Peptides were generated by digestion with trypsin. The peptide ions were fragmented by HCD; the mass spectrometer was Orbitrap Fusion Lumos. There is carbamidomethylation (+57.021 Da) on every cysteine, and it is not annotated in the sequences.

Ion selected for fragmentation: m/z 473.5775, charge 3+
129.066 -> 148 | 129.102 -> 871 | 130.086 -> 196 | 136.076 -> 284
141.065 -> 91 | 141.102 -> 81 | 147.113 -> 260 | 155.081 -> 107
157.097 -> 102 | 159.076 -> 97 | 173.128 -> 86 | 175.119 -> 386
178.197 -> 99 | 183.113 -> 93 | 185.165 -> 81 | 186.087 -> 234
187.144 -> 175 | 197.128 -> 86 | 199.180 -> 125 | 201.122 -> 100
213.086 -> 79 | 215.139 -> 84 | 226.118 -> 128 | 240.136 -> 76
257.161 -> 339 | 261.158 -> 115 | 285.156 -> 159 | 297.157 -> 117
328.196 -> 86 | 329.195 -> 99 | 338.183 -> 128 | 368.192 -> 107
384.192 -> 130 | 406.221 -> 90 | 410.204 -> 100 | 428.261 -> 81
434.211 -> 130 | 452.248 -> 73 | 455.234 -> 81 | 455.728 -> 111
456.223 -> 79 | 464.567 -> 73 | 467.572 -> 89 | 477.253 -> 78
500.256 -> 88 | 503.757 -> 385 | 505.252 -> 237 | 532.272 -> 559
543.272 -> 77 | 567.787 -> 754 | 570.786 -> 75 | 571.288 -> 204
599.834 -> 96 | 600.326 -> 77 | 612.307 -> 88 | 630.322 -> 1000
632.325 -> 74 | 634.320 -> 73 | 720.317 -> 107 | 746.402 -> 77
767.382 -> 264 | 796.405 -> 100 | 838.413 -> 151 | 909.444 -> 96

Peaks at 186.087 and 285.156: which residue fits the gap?
A residue mass of 99.068, that of valine (V), matches the observed gap of 99.069.

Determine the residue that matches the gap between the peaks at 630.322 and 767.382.
gap=137.060; residue=histidine (H); residue mass=137.059

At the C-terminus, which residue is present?
Arginine, written R.

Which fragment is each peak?
y1 (175.12), y6 (630.32), y7 (767.38), y7++ (384.19), y8 (838.41), y9 (909.44), y9++ (455.23), y10++ (503.76), y11++ (532.27), y12++ (567.79), b2 (129.07), b3 (186.09), b4 (285.16), y6-H2O (612.31), b5-H2O (338.18), a4 (257.16), p-H2O+++ (467.57), int. GV-CO (129.10), int. GP (155.08), int. GV (157.10), int. AGP (226.12), int. PAA (240.14), int. AGPA (297.16)

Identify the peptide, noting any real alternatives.
GAGVAGPAAHPGVSDR
Probability correct: 99%